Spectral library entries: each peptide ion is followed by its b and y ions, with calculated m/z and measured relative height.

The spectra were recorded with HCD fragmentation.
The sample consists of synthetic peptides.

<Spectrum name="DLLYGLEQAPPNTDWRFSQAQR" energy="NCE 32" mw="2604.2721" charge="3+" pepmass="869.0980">
<peak_mz>175.1190 229.1183 303.1775 342.2024 374.2146 539.7807 562.2871 589.3052 736.3737 801.8922 804.4138 837.4108 901.4401 965.9614 1022.5034 1051.0142 1132.5458</peak_mz>
<rel>437 456 71 229 61 281 81 107 147 1000 88 440 273 278 123 415 252</rel>
<ion>"y_1" "b_2" "y_2" "b_3" "y_3" "y_8²⁺" "b_5" "y_5" "y_6" "y_13²⁺" "b_7" "y_14²⁺" "y_15²⁺" "y_16²⁺" "y_17²⁺" "y_18²⁺" "y_19²⁺"</ion>
</Spectrum>

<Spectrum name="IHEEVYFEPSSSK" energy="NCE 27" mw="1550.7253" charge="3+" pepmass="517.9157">
<peak_mz>147.1128 204.6081 234.1448 251.1503 253.1345 255.1214 304.6556 317.6558 321.1768 380.1928 386.1872 391.1900 408.2089 459.7214 472.7216 505.2617 509.2354 608.3038 616.2852 634.3043 771.3672 781.3727 918.4356 944.4360 1047.4781</peak_mz>
<rel>12 1 27 51 249 2 2 2 56 33 16 33 78 19 15 1000 130 458 140 201 453 263 154 27 37</rel>
<ion>"y_1" "y_4²⁺" "y_2" "b_2" "y_5²⁺" "b_4²⁺" "b_5²⁺" "y_6²⁺" "y_3" "b_3" "b_6²⁺" "y_7²⁺" "y_4" "b_7²⁺" "y_8²⁺" "y_5" "b_4" "b_5" "b_10²⁺" "y_6" "b_6" "y_7" "b_7" "y_8" "b_8"</ion>
</Spectrum>

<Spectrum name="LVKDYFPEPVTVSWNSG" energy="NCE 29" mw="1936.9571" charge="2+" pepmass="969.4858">
<peak_mz>163.0713 213.1598 277.1143 456.2816 463.1936 550.2256 619.3450 645.3425 750.3417 766.4134 931.9698 946.4629 992.5088 1172.5582 1188.6299 1289.6776 1388.7460 1475.7781 1661.8574</peak_mz>
<rel>107 82 476 149 188 281 340 100 177 1000 91 406 670 511 365 179 339 196 111</rel>
<ion>"y_2" "b_2" "y_3" "b_4" "y_4" "y_5" "b_5" "b_11²⁺" "y_7" "b_6" "b_16²⁺" "y_9" "b_8" "y_11" "b_10" "b_11" "b_12" "b_13" "b_14"</ion>
</Spectrum>

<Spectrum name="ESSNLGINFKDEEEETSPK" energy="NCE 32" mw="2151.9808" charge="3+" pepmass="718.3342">
<peak_mz>147.1128 217.0819 244.1656 331.1976 418.1569 432.2453 531.2409 561.2878 596.2724 669.8066 690.3304 726.8281 783.3701 811.8809 819.3730 868.4229 925.4443 948.4156 968.9604 1012.4764 1063.4426 1191.5376 1338.6060 1452.6489</peak_mz>
<rel>108 87 412 138 26 124 41 90 164 123 133 440 166 1000 103 303 82 135 126 63 345 183 73 48</rel>
<ion>"y_1" "b_2" "y_2" "y_3" "b_4" "y_4" "b_5" "y_5" "y_10²⁺" "y_11²⁺" "y_6" "y_12²⁺" "y_13²⁺" "y_14²⁺" "y_7" "y_15²⁺" "y_16²⁺" "y_8" "y_17²⁺" "y_18²⁺" "y_9" "y_10" "y_11" "y_12"</ion>
</Spectrum>

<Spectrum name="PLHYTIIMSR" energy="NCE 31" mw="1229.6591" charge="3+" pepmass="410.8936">
<peak_mz>175.1190 197.0994 211.1441 253.6414 256.1368 262.1510 306.6606 348.2030 393.1915 506.2755 510.7684 511.2664 567.3104 612.3140 619.3596 720.4073 725.3981 838.4822 883.4706</peak_mz>
<rel>254 10 9 29 14 234 160 281 1000 917 13 129 12 234 208 71 72 7 44</rel>
<ion>"y_1" "y_3²⁺" "b_2" "y_4²⁺" "b_4²⁺" "y_2" "b_5²⁺" "b_3" "y_3" "y_4" "y_8²⁺" "b_4" "y_9²⁺" "b_5" "y_5" "y_6" "b_6" "b_7" "y_7"</ion>
</Spectrum>

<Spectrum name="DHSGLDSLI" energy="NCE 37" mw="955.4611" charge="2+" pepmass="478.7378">
<peak_mz>132.1019 245.1860 253.0931 340.1252 397.1466 510.2307 625.2576 712.2897</peak_mz>
<rel>1000 34 372 109 122 124 169 97</rel>
<ion>"y_1" "y_2" "b_2" "b_3" "b_4" "b_5" "b_6" "b_7"</ion>
</Spectrum>

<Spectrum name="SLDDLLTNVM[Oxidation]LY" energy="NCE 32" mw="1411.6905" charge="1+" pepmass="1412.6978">
<peak_mz>431.1772 442.2006 544.2613 657.3454 758.3931 971.5044 1118.5398</peak_mz>
<rel>873 487 1000 596 459 998 233</rel>
<ion>"b_4" "y_3" "b_5" "b_6" "b_7" "b_9" "b_10"</ion>
</Spectrum>

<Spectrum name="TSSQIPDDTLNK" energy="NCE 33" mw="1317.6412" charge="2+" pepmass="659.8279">
<peak_mz>147.1128 189.0870 261.1557 374.2398 401.7007 404.1776 458.2427 475.2875 517.2617 590.3144 614.3144 705.3414 802.3941 915.4782 1043.5367 1130.5688</peak_mz>
<rel>86 156 91 29 61 191 19 56 92 95 20 45 1000 152 23 40</rel>
<ion>"y_1" "b_2" "y_2" "y_3" "y_7²⁺" "b_4" "y_8²⁺" "y_4" "b_5" "y_5" "b_6" "y_6" "y_7" "y_8" "y_9" "y_10"</ion>
</Spectrum>

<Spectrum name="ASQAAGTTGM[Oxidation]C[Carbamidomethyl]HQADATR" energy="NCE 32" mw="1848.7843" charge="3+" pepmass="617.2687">
<peak_mz>159.0764 175.1190 287.1350 347.2037 358.1721 429.2092 462.2307 533.2678 553.2293 581.7401 632.2639 661.3264 682.7877 711.2985 746.8170 782.3356 798.3853 838.3436 958.4160</peak_mz>
<rel>91 56 330 232 337 123 93 163 76 298 457 163 180 1000 990 739 102 79 86</rel>
<ion>"b_2" "y_1" "b_3" "y_3" "b_4" "b_5" "y_4" "y_5" "y_9²⁺" "y_10²⁺" "y_11²⁺" "y_6" "y_12²⁺" "y_13²⁺" "y_14²⁺" "y_15²⁺" "y_7" "b_17²⁺" "y_8"</ion>
</Spectrum>

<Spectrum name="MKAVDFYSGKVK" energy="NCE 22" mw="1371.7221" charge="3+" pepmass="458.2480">
<peak_mz>147.1128 246.1812 259.6685 260.1427 273.1412 331.1798 341.2001 346.6754 414.7343 428.2071 431.2976 471.7231 472.2478 518.3297 521.7820 545.2752 557.3006 564.2813 613.8156 621.3481 681.3930 692.3436 855.4069 943.4883</peak_mz>
<rel>165 69 173 132 43 39 169 71 255 85 249 57 123 1000 103 240 981 34 68 464 289 517 97 73</rel>
<ion>"y_1" "y_2" "y_5²⁺" "b_2" "b_5²⁺" "b_3" "y_6²⁺" "b_6²⁺" "y_7²⁺" "b_7²⁺" "y_4" "b_8²⁺" "y_8²⁺" "y_5" "y_9²⁺" "b_5" "y_10²⁺" "b_10²⁺" "b_11²⁺" "y_11²⁺" "y_6" "b_6" "b_7" "y_8"</ion>
</Spectrum>

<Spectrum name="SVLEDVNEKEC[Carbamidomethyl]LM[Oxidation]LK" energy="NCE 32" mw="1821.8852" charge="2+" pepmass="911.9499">
<peak_mz>147.1128 187.1077 260.1969 300.1918 407.2323 429.2344 520.3163 544.2613 640.3229 643.3297 680.3470 697.8364 762.3577 809.3896 818.8997 868.4339 937.4846 1143.5529 1180.5701 1279.6384 1394.6654 1523.7080</peak_mz>
<rel>279 1000 293 363 319 151 122 366 204 172 233 187 317 179 775 112 276 124 543 137 271 151</rel>
<ion>"y_1" "b_2" "y_2" "b_3" "y_3" "b_4" "y_4" "b_5" "y_10²⁺" "b_6" "y_5" "y_11²⁺" "y_12²⁺" "y_6" "y_13²⁺" "y_14²⁺" "y_7" "b_10" "y_9" "y_10" "y_11" "y_12"</ion>
</Spectrum>

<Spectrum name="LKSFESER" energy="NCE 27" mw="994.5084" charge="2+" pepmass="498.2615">
<peak_mz>175.1190 242.1863 304.1616 329.2183 334.1559 391.1936 441.7194 476.2867 520.2361 605.3293 667.3046 692.3614 754.3366 821.4039 882.4316</peak_mz>
<rel>32 230 3 36 1 52 277 6 52 8 120 1 1000 7 28</rel>
<ion>"y_1" "b_2" "y_2" "b_3" "y_5²⁺" "y_3" "y_7²⁺" "b_4" "y_4" "b_5" "y_5" "b_6" "y_6" "b_7" "y_7"</ion>
</Spectrum>

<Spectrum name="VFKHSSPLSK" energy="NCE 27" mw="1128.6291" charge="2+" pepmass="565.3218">
<peak_mz>147.1128 234.1448 247.1441 375.2391 378.2060 442.2534 444.2816 492.2691 515.7877 531.3137 618.3457 686.3621 755.4046 883.4996 896.4988 983.5309</peak_mz>
<rel>233 243 93 57 154 799 101 35 413 102 444 51 1000 223 130 45</rel>
<ion>"y_1" "y_2" "b_2" "b_3" "y_7²⁺" "y_8²⁺" "y_4" "b_9²⁺" "y_9²⁺" "y_5" "y_6" "b_6" "y_7" "y_8" "b_8" "b_9"</ion>
</Spectrum>

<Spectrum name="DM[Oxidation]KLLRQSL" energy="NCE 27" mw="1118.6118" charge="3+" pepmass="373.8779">
<peak_mz>132.1019 219.1339 263.0696 309.1700 387.2206 391.1646 429.2820 451.2498 494.7658 502.7997 503.2936 616.3777 729.4617 773.4338</peak_mz>
<rel>1000 462 581 99 255 197 366 531 746 167 974 552 205 52</rel>
<ion>"y_1" "y_2" "b_2" "b_5²⁺" "b_6²⁺" "b_3" "y_7²⁺" "b_7²⁺" "b_8²⁺" "y_8²⁺" "y_4" "y_5" "y_6" "b_6"</ion>
</Spectrum>